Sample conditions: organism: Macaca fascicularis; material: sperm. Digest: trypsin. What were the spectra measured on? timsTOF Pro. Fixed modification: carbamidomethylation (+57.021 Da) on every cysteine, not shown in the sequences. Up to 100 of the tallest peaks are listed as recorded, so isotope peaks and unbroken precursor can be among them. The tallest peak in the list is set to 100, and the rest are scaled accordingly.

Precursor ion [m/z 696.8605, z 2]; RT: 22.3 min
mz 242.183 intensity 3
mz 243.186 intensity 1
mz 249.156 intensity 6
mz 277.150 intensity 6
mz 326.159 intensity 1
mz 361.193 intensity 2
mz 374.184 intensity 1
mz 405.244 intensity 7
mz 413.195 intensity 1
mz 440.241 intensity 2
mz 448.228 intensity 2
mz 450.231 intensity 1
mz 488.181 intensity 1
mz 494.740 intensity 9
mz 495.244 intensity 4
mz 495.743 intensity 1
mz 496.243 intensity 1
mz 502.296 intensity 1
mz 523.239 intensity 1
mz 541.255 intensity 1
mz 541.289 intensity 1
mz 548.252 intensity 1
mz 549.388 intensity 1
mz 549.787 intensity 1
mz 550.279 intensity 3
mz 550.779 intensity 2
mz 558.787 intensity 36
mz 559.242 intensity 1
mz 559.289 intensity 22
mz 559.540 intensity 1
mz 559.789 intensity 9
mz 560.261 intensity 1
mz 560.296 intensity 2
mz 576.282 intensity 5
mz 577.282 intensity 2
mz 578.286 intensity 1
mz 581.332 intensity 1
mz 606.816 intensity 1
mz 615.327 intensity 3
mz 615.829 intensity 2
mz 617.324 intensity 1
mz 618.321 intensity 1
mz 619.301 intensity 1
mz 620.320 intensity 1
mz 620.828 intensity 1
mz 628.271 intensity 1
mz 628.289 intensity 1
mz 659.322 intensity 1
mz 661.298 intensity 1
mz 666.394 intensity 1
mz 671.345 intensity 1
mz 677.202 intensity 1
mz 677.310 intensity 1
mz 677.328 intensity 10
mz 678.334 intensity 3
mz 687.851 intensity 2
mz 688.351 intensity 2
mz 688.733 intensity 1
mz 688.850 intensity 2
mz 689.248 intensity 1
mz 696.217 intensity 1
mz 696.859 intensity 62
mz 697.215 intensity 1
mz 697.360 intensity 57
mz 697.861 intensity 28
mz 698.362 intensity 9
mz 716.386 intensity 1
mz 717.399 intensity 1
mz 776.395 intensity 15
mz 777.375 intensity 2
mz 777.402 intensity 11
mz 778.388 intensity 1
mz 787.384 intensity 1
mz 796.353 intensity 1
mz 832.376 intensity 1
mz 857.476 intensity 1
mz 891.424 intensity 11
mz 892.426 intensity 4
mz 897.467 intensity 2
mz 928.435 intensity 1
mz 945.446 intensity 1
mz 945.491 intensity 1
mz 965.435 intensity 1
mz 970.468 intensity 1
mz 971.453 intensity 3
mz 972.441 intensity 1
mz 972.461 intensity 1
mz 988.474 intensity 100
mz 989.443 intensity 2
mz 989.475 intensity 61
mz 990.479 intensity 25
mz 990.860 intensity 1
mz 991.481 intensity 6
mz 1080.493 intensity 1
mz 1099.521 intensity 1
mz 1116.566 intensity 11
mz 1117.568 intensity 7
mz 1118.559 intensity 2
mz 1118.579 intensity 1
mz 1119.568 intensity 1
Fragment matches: 361.193 = y2+ +WR, 448.228 = y3+ +S, 576.282 = y4+ +Q, 677.328 = y5+ +T, 776.395 = y6+ +V, 891.424 = y7+ +D, 988.474 = y8+ +P, 494.740 = y8++, 1116.566 = y9+ +K, 558.787 = y9++, 615.327 = y10++ +L, 277.150 = b2+ +YL, 405.244 = b3+ +K, 502.296 = b4+ +P, 617.324 = b5+ +D, 716.386 = b6+ +V, 945.491 = b8+ +TQ, 659.322 = y5-H2O+, 970.468 = y8-H2O+, 971.453 = y8-NH3+, 549.787 = y9-H2O++, 606.816 = y10-NH3++, 249.156 = a2+, 687.851 = precursor-H2O++, 688.351 = precursor-NH3++, 696.859 = precursor++, 242.183 = int(LK), 413.195 = int(PDVT), 541.255 = int(PDVTQ), 628.289 = int(PDVTQS), 495.244 = y8++ isotope, 495.743 = y8++ 2nd isotope, 559.289 = y9++ isotope, 559.789 = y9++ 2nd isotope, 560.296 = y9++ 3rd isotope, 577.282 = y4+ isotope, 578.286 = y4+ 2nd isotope, 615.829 = y10++ isotope, 678.334 = y5+ isotope, 688.850 = precursor-NH3++ isotope, 697.360 = precursor++ isotope, 697.861 = precursor++ 2nd isotope, 698.362 = precursor++ 3rd isotope, 777.402 = y6+ isotope, 892.426 = y7+ isotope, 972.461 = y8-NH3+ isotope, 989.475 = y8+ isotope, 990.479 = y8+ 2nd isotope, 991.481 = y8+ 3rd isotope, 1117.568 = y9+ isotope, 1118.579 = y9+ 2nd isotope
Call: YLKPDVTQSWR (secure)
PTMs: none
Calculated mass: 1391.7197 Da
Precursor error: -9.5 ppm
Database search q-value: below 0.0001
Precursor neutral mass: 1391.706 Da
Order not shown by the fragments: W10-R11